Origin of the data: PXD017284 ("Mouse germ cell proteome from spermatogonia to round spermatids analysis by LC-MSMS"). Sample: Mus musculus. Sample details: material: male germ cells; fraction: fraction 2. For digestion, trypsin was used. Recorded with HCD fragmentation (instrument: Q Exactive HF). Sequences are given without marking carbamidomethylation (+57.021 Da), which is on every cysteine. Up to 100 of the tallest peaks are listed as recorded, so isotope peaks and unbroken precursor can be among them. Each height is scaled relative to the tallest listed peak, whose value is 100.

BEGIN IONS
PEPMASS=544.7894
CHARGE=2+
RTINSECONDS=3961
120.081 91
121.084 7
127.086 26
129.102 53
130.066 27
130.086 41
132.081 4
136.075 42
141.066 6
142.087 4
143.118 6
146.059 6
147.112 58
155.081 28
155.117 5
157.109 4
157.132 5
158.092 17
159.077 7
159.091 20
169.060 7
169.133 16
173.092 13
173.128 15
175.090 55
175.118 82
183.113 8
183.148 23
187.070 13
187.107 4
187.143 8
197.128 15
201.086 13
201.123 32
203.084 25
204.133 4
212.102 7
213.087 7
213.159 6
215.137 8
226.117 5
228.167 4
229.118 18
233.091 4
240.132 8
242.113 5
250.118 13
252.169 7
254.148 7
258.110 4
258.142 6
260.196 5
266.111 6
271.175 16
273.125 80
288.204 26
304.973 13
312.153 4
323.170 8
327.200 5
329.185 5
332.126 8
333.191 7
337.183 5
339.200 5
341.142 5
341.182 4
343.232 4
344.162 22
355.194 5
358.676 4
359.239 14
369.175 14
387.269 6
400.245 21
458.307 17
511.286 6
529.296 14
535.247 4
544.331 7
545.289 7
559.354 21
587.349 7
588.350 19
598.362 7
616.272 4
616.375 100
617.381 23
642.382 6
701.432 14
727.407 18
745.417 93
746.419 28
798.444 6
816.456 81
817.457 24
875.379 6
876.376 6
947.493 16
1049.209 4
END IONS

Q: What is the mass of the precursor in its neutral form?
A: 1087.564 Da. Working: subtract the proton mass 1.00728 from the m/z, then multiply by 2.

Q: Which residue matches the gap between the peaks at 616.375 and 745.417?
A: With a residue mass of 129.043, glutamate (E) matches the gap of 129.042.

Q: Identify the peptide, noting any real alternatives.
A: [Acetyl]-VMAEGTAVLR
Assignment confidence: secure, 99%

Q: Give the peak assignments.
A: 142.087 (b1), 157.109 (y1-H2O), 158.092 (y1-NH3), 175.118 (y1), 258.110 (internal AEG), 271.175 (y2-NH3), 273.125 (b2), 288.204 (y2), 332.126 (internal MAE), 344.162 (b3), 387.269 (y3), 458.307 (y4), 559.354 (y5), 598.362 (y6-H2O), 616.375 (y6), 617.381 (y6 isotope), 727.407 (y7-H2O), 745.417 (y7), 746.419 (y7 isotope), 798.444 (y8-H2O), 816.456 (y8), 817.457 (y8 isotope), 947.493 (y9)

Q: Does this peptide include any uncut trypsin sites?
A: No.

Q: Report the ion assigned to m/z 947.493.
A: The peak at m/z 947.493 comes from y9, that is, the last 9 residues (MAEGTAVLR), charge 1+.

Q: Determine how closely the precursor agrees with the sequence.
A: The m/z should be 544.7921 in theory, so the error is -4.9 ppm.